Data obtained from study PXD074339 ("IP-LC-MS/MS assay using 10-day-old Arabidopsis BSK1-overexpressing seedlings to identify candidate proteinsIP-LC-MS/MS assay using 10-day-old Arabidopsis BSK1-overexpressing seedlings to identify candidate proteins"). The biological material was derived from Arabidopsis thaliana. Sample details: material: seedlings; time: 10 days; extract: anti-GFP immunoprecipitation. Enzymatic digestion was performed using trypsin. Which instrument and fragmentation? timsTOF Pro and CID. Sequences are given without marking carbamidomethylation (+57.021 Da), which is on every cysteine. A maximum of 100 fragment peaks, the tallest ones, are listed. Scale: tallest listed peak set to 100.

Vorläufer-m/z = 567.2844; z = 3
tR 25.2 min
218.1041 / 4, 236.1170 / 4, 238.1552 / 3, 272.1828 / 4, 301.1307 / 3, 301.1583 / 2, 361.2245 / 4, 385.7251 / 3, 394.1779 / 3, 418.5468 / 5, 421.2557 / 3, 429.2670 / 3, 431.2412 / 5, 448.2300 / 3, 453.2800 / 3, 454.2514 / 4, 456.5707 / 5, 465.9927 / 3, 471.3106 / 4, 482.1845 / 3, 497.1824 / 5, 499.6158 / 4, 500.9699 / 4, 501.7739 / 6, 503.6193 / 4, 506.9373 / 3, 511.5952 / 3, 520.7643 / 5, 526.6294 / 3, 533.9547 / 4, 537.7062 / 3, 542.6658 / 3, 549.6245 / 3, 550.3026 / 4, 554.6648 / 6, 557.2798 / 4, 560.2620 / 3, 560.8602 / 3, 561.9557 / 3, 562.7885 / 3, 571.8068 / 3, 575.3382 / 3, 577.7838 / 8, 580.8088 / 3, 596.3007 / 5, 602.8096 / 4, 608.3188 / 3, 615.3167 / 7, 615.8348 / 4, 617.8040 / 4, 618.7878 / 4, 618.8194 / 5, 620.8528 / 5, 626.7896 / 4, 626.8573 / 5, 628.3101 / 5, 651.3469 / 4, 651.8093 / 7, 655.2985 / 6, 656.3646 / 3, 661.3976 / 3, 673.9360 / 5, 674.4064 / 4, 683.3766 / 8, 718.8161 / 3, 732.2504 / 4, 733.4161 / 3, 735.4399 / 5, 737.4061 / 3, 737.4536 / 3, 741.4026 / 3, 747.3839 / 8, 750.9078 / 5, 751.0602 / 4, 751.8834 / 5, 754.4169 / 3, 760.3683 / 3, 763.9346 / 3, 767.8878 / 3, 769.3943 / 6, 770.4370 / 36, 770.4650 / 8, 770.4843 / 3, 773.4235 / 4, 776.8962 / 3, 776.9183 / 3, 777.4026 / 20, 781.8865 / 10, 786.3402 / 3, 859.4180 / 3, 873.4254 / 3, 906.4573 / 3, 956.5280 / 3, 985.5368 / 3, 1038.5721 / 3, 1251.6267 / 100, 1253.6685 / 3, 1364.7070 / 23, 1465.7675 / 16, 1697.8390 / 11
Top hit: FSTLPCSHPLCKPR (prob. 99%)
Chemical formula: C74H118N22O20S2
Matched intensity: 37%
Bond coverage: 7 of 13
Observed mass: 1698.831 Da
Specificity: one end was not made by the enzyme
Residues whose order the peaks leave open: C6-S7, P9-R14
Ion assignments: 385.73 -> y6^2+, 431.24 -> b4-H2O, 454.25 -> y7^2+, 482.18 -> internal-PCSH, 577.78 -> y9^2+, 617.80 -> y10-NH3^2+, 656.36 -> y5-NH3, 767.89 -> y13-H2O^2+, 770.44 -> y6, 776.90 -> y13^2+, 1251.63 -> y10, 1364.71 -> y11, 1465.77 -> y12